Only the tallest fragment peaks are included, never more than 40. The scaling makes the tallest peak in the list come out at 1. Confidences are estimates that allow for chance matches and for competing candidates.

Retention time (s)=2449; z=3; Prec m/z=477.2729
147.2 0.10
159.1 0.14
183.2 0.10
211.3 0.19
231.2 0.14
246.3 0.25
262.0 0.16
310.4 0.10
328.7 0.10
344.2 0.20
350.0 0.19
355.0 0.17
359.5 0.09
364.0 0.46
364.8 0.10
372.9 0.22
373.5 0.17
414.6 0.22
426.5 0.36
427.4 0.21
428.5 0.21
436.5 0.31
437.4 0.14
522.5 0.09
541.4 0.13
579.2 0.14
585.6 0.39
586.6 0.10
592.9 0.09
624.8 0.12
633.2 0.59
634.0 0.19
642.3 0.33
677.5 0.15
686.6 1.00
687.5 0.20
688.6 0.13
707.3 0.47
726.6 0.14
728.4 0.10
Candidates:
* QKITSWTEPIVK (0.95)
Modified residues: none | Error: -0.6 ppm | Backbone bonds with an ion: 5 of 11 | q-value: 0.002 | Order not shown by the fragments: Q1-W6, E8-P9
Assignments:
147.2 → y1
246.3 → y2
359.5 → y3
585.6 → y5
686.6 → y6
344.2 → y6²⁺
372.9 → b6²⁺
592.9 → b10²⁺
642.3 → b11²⁺
541.4 → b5-NH3
364.0 → b6-H2O²⁺
159.1 → imm W
586.6 → y5 M+1
687.5 → y6 M+1

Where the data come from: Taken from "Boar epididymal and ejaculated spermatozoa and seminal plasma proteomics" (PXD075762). The sample material stems from Sus scrofa domesticus. Experimental condition: strain: Pietrain; material: epididymal spermatozoa; health: mature fertile; fraction: gel band 14; extract: SDS extraction, SDS-PAGE in-gel tryptic digest. The digest was prepared with trypsin. The instrument was LTQ Orbitrap Velos, and the fragmentation method was CID. The fragment scans are low resolution (about ±0.5 m/z).